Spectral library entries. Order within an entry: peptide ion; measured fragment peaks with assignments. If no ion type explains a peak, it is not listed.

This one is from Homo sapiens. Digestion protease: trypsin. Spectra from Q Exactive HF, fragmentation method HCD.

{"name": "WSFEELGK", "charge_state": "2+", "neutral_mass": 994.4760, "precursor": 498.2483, "mz": [120.081, 129.102, 130.086, 147.113, 186.124, 317.218, 428.250, 446.261, 557.293, 575.303], "height": [995, 10000, 4084, 4941, 938, 1663, 640, 1473, 2080, 3975], "assignment": ["imm(F)", "y1-H2O", "y1-NH3", "y1", "y2-H2O", "y3", "y4-H2O", "y4", "y5-H2O", "y5"]}
Est. probability: 98%

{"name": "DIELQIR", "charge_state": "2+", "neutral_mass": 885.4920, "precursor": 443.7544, "mz": [158.092, 175.119, 201.123, 215.139, 225.124, 229.118, 242.150, 243.134, 271.176, 288.203, 353.182, 358.161, 371.193, 399.235, 416.261, 529.346, 640.377, 658.388], "height": [237, 1345, 10000, 277, 237, 1312, 251, 157, 345, 540, 470, 251, 290, 352, 798, 2375, 708, 6592], "assignment": ["y1-NH3", "y1", "a2", "internal IE-CO", "internal IE-H2O", "b2", "internal LQ", "internal IE", "y2-NH3", "y2", "internal ELQ-H2O", "b3", "internal ELQ", "y3-NH3", "y3", "y4", "y5-H2O", "y5"]}
Est. probability: 95%

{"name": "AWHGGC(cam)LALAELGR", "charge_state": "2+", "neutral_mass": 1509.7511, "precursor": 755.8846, "mz": [159.092, 175.119, 345.225, 377.172, 395.182, 618.321, 627.325, 658.390, 842.509, 1059.562, 1116.583, 1253.648], "height": [1522, 1905, 1427, 1075, 3357, 971, 10000, 1088, 948, 2101, 7905, 1005], "assignment": ["imm(W)", "y1", "y3", "b3-H2O", "b3", "y12-H2O++", "y12++", "y6", "y8", "y10", "y11", "y12"]}
Est. probability: 99%

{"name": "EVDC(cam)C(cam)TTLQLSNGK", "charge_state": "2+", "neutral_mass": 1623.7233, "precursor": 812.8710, "mz": [129.102, 130.086, 133.043, 147.113, 201.123, 204.134, 211.108, 242.150, 276.065, 318.177, 326.135, 405.209, 486.162, 518.294, 629.328, 646.353, 759.436, 860.483, 961.531, 1121.562, 1281.598, 1396.614], "height": [5867, 1843, 3486, 3294, 8939, 3019, 3254, 4076, 3024, 3959, 4233, 10000, 1970, 5844, 2055, 4403, 4049, 5290, 6017, 4793, 1931, 2809], "assignment": ["y1-H2O", "y1-NH3", "imm(C(cam))", "y1", "a2", "y2", "b2-H2O", "internal LQ", "internal DC(cam)", "y3", "b3-H2O", "y4", "b4-H2O", "y5", "y6-NH3", "y6", "y7", "y8", "y9", "y10", "y11", "y12"]}
Est. probability: 99%